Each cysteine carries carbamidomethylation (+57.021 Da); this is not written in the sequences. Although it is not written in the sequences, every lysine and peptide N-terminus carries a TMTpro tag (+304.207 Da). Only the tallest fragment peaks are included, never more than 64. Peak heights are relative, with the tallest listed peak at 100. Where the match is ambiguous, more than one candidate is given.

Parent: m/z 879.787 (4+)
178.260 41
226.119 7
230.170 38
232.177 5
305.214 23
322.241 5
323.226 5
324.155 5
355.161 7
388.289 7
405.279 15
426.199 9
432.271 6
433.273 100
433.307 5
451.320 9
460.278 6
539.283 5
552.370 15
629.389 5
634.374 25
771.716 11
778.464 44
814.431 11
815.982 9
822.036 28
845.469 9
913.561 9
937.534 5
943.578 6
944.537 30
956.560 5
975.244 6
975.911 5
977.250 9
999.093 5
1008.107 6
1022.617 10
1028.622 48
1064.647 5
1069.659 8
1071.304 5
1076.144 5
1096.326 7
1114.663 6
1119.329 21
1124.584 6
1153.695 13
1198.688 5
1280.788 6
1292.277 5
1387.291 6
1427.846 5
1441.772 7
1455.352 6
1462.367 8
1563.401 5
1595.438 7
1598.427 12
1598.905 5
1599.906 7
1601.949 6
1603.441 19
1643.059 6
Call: QPPESLKLEAGDKKPETK [firm, 99%]
Modifications: only the fixed ones; Chemical formula: C127[13C]35H272N28[15N]10O45; Theoretical neutral mass: 3515.1042 Da; Matched intensity: 49%; Bonds covered: 10 of 17; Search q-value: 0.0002; Species: Mus musculus; Observed mass: 3515.119 Da; Stretches of unproven order: P2-L6, A10-D12, P15-E16
Assigned peaks:
intact tag	305.214
PPE internal	324.155
a1	405.279
b1	433.273
y1-H2O	433.307
y1	451.320
y2	552.370
y9^3	629.389
y17^4	771.716
y4	778.464
b9^2	815.982
y6^2	822.036
b14^3	913.561
b12^2	937.534
y9^2	943.578
y10-H2O^2	999.093
y10^2	1008.107
b17^3	1022.617
y17^3	1028.622
y11^2	1064.647
b13^2	1153.695
y12^2	1280.788
y6	1643.059

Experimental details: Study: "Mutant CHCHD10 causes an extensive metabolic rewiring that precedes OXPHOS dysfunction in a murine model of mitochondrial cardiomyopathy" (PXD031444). Sample: Mus musculus. Conditions of this sample: material: heart. The peptides result from digestion with trypsin. For these measurements the instrument was Orbitrap Fusion Lumos and fragmentation was done by HCD.